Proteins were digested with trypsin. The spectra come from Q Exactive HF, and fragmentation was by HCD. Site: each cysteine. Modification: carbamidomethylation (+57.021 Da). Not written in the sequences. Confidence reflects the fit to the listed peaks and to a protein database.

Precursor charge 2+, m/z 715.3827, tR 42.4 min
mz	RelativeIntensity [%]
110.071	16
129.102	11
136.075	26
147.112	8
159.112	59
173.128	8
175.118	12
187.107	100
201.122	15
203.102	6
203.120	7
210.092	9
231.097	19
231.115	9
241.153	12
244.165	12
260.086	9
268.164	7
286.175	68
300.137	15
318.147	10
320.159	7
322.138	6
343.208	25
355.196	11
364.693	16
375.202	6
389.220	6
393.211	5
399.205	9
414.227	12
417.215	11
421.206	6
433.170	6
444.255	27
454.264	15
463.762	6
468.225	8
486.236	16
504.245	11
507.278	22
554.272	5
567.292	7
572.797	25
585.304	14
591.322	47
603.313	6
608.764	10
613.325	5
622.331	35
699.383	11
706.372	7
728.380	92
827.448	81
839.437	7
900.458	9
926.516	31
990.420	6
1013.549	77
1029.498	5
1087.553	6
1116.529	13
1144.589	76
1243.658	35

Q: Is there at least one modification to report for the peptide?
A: None to report.

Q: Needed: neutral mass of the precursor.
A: The neutral mass is 1428.751 Da, from (m/z − 1.00728) × 2.

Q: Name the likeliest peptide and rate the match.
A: SVVMSVVHFTPAR, probability 99%

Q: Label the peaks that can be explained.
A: 110.07: imm(H) | 159.11: a2 | 175.12: y1 | 187.11: b2 | 203.12: int VM-28 | 231.12: int VM | 268.16: b3-18 | 286.18: b3 | 300.14: int VMS-18 | 318.15: int VMS | 343.21: y3 | 364.69: y6^2 | 389.22: a4 | 399.21: b4-18 | 414.23: y7^2 | 417.22: b4 | 444.26: y4 | 463.76: y8^2 | 486.24: b5-18 | 504.25: b5 | 507.28: y9^2 | 572.80: y10^2 | 585.30: b6-18 | 591.32: y5 | 603.31: b6 | 613.33: y11-18^2 | 622.33: y11^2 | 706.37: precursor-18^2 | 728.38: y6 | 827.45: y7 | 839.44: b8 | 926.52: y8 | 1013.55: y9 | 1087.55: b10 | 1144.59: y10 | 1243.66: y11

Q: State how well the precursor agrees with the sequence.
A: With a calculated m/z of 715.3847, the error comes to -2.7 ppm.